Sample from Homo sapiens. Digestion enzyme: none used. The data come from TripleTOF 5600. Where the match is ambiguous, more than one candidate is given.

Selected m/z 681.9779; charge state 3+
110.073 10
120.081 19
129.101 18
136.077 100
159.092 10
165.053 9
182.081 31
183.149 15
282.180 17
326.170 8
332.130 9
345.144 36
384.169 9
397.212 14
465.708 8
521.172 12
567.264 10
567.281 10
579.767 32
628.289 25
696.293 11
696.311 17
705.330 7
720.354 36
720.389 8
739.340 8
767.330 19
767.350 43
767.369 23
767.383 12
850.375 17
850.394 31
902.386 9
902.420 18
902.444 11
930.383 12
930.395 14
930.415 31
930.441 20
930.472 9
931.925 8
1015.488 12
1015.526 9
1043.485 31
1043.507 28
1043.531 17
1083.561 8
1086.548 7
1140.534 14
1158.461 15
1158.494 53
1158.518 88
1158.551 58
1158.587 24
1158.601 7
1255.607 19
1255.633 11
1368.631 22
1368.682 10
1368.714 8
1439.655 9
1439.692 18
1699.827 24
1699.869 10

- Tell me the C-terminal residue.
  Y, that is, tyrosine.

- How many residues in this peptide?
  A total of 17 residues.

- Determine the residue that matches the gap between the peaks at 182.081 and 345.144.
  The step is 163.063; tyrosine (Y) has residue mass 163.063 and matches it.

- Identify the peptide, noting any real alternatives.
  RHGSEEAYIDPIAMEYY, probability 99%

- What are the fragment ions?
  H immonium = 110.073, Y immonium = 136.077, y1 = 182.081, internal PIA = 282.180, internal IDP = 326.170, internal AME = 332.130, y2 = 345.144, b7(2+) = 384.169, internal DPIA = 397.212, b8(2+) = 465.708, b5 = 567.264, b10(2+) = 579.767, b11(2+) = 628.289, b6 = 696.311, internal PIAMEY = 705.330, b13(2+) = 720.354, a7 = 739.340, b7 = 767.350, b15(2+) = 850.394, a8 = 902.420, b8 = 930.415, b16(2+) = 931.925, a9 = 1015.488, b9 = 1043.485, b10-18 = 1140.534, b10 = 1158.518, b12 = 1368.631, b13 = 1439.692

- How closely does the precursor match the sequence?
  Calc. m/z 681.9754, error +3.7 ppm.

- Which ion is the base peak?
  For m/z 136.077, the assignment is Y immonium: the immonium ion of tyrosine.